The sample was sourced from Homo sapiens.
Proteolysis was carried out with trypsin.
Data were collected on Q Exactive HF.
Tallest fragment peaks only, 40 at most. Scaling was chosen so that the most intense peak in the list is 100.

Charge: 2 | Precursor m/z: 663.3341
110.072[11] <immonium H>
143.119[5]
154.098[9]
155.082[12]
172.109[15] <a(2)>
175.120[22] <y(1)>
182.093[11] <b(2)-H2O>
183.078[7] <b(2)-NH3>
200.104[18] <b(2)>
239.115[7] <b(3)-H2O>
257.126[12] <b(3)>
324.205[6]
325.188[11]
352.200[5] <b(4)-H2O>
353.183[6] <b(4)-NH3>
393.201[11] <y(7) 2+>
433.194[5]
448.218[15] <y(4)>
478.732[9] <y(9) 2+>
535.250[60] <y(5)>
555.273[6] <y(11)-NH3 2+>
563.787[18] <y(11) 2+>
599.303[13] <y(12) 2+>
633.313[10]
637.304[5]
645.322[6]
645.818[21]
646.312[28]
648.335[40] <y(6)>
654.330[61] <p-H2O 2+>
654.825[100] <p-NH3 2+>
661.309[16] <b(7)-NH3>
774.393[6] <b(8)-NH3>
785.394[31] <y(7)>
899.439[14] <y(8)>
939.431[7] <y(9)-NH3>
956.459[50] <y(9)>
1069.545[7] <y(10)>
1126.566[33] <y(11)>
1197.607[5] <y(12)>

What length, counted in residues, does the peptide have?
Its length is 13 residues.

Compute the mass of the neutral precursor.
1324.654 Da, i.e. (m/z − 1.00728) × 2.

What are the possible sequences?
QAGLGNHLSGSER [99%]

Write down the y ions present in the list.
y1, y4, y5, y6, y7, y8, y9, y10, y11 and y12.

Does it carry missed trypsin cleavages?
None present.

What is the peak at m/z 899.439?
m/z 899.439 is identified as y(8), representing the last 8 residues (NHLSGSER), charge 1+.

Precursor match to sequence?
Theoretical m/z = 663.3315, thus error = +4.0 ppm.